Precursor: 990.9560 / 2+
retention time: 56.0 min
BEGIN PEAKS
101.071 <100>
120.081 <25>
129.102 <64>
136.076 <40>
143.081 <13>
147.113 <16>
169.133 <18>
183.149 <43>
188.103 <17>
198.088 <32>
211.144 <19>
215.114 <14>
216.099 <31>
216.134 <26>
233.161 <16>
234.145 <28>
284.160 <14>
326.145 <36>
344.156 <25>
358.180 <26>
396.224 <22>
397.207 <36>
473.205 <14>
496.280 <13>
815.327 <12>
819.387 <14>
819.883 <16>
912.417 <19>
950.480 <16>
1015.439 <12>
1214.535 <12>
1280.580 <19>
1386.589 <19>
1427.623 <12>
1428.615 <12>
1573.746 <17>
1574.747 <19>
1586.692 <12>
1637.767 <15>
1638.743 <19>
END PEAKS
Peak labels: y1 (147.113), y2 (234.145), y3 (397.207), y4 (496.280), y8 (950.480), y11 (1280.580), y12 (1427.623), y14 (1637.767), y14++ (819.387), b2 (216.099), b3 (344.156), y1-H2O (129.102), y2-H2O (216.134), b2-H2O (198.088), b3-H2O (326.145), a2 (188.103), internal-PI-CO (183.149), internal-PI (211.144), internal-PIM(ox) (358.180), imm(Q) (101.071), imm(F) (120.081), imm(Y) (136.076), y14++ 13C (819.883), y12 13C (1428.615)
Sequence: NTQPIM(ox)NTN(deam)GSYFVYSK
Match probability: 0.75
Runners-up: NTQPIM(ox)N(deam)TNGSYFVYSK (0.20)
Positional isomers that this scan does not fully resolve.
Neutral mass: 1979.897 Da

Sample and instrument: The sample was obtained from Drosophila melanogaster. The digesting enzyme was trypsin. Instrument: Q Exactive; fragmentation: HCD.